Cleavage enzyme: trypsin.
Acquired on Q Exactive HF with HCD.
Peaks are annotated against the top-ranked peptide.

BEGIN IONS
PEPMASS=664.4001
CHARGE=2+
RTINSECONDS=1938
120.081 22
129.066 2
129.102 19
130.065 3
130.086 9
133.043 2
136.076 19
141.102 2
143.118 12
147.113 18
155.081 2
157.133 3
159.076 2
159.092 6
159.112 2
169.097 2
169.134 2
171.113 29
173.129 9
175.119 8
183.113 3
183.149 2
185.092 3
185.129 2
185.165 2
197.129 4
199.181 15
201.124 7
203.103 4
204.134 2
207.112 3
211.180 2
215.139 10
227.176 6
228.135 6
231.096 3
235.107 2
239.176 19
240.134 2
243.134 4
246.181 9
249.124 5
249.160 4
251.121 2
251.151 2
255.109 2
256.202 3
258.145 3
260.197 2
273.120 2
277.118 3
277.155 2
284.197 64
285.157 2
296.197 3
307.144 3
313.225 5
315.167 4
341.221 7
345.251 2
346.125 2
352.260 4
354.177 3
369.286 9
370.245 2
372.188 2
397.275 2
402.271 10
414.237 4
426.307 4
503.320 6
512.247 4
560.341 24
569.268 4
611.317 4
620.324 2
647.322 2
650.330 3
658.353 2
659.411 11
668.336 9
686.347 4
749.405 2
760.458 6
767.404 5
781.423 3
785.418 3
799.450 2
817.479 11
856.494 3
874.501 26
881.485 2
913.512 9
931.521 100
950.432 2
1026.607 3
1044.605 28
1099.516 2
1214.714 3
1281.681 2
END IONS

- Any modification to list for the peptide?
  No, none.

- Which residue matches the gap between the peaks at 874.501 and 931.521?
  Gap: 57.020 | Match: glycine (G) | Residue mass: 57.021

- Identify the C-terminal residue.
  It is lysine (K).

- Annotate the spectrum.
  147.113 [y1] | 246.181 [y2] | 345.251 [y3] | 402.271 [y4] | 503.320 [y5] | 560.341 [y6] | 659.411 [y7] | 760.458 [y8] | 817.479 [y9] | 874.501 [y10] | 931.521 [y11] | 1044.605 [y12] | 1214.714 [y14] | 171.113 [b2] | 284.197 [b3] | 129.102 [y1-H2O] | 130.086 [y1-NH3] | 856.494 [y10-H2O] | 913.512 [y11-H2O] | 143.118 [a2] | 256.202 [a3] | 159.076 [internal GT] | 173.129 [internal TV-CO] | 183.113 [internal TV-H2O] | 199.181 [internal LL-CO] | 201.124 [internal TV] | 227.176 [internal LL] | 228.135 [internal LGG] | 240.134 [internal GTV-H2O] | 258.145 [internal GTV] | 273.120 [internal GGGT] | 285.157 [internal LGGG] | 315.167 [internal GGTV] | 341.221 [internal GLLG]

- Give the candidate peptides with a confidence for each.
  #1 LGLLGGGTVGTGVVK (near certain, 99%)

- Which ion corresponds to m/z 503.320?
  That peak, m/z 503.320, is y5: the last 5 residues (TGVVK), charge 1+.

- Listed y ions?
  y1, y2, y3, y4, y5, y6, y7, y8, y9, y10, y11, y12 and y14.